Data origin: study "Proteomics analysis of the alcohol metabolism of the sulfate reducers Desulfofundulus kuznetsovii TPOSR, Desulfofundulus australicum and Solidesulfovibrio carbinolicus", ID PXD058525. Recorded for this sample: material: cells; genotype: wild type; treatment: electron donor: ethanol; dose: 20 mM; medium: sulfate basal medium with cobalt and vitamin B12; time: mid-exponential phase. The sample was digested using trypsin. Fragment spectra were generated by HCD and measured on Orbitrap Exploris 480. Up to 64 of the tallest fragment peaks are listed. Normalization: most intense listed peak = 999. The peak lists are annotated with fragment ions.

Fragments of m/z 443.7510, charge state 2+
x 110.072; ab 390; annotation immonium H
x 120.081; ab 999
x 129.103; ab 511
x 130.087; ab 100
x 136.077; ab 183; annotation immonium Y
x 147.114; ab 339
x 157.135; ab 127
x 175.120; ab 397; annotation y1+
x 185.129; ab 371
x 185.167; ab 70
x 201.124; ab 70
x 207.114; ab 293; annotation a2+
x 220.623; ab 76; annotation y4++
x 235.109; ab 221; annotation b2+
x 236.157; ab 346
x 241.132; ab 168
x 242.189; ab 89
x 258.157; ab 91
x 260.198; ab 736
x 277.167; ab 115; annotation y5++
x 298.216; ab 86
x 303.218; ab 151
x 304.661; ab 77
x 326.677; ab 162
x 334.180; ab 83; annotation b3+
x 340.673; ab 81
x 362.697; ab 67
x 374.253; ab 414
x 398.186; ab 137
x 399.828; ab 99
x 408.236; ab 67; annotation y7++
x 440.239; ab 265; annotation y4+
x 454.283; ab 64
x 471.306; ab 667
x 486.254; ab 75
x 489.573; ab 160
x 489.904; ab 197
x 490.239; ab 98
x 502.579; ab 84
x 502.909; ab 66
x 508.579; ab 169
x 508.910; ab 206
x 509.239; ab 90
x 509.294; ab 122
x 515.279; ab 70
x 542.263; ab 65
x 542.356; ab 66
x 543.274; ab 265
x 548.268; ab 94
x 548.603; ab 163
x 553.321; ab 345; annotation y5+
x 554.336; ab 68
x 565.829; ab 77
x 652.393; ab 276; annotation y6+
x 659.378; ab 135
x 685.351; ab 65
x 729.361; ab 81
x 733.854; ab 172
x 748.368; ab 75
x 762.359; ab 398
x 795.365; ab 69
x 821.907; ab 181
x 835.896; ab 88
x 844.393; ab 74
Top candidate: AYVLHAGR
Assignment confidence: confident
Next best: none
Modifications: none | Chemical formula: C40H63N13O10 | Calculated monoisotopic mass: 885.4821 Da | Error: +6.0 ppm | Share of listed intensity explained: 22% | Source protein: Serine hydrolase (C3Y92_13620, A0A4P6HN78) | Residues: 317-324 | Order not fixed by the main ion series: H5-G7